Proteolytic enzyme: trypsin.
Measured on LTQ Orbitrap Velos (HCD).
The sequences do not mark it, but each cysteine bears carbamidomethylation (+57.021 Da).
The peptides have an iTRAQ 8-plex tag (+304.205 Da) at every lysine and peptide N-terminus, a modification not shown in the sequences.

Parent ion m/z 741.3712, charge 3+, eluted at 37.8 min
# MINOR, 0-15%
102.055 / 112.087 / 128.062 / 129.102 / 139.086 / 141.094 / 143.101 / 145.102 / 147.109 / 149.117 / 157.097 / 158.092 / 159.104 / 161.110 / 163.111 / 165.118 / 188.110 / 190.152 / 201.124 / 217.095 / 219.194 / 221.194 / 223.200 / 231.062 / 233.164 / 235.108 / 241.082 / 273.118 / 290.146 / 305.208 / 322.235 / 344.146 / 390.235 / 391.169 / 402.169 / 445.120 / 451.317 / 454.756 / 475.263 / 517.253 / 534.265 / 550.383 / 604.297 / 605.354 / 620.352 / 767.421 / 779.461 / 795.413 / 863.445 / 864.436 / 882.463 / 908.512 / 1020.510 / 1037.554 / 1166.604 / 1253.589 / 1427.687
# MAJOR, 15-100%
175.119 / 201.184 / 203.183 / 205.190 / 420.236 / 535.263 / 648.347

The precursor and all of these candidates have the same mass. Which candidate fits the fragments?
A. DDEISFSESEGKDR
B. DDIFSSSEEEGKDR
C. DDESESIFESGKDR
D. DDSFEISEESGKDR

Option: B; peptide: DDIFSSSEEEGKDR. Matched b and y ions per candidate: 9 for A, 14 for B, 6 for C and 6 for D.

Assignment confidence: 99%
Interpreted peaks:
  175.12 y1
  290.15 y2
  779.46 y4
  390.24 y4^2+
  908.51 y5
  454.76 y5^2+
  1037.55 y6
  1166.60 y7
  1427.69 y10
  420.24 b1
  535.26 b2
  648.35 b3
  795.41 b4
  882.46 b5
  158.09 y1-17
  273.12 y2-17
  1020.51 y6-17
  517.25 b2-18
  864.44 b5-18
  620.35 a3
  767.42 a4
  217.10 internal FS-18
  235.11 internal FS
  605.35 internal GKD
  102.06 immonium E
  112.09 immonium R-17
  305.21 tag ion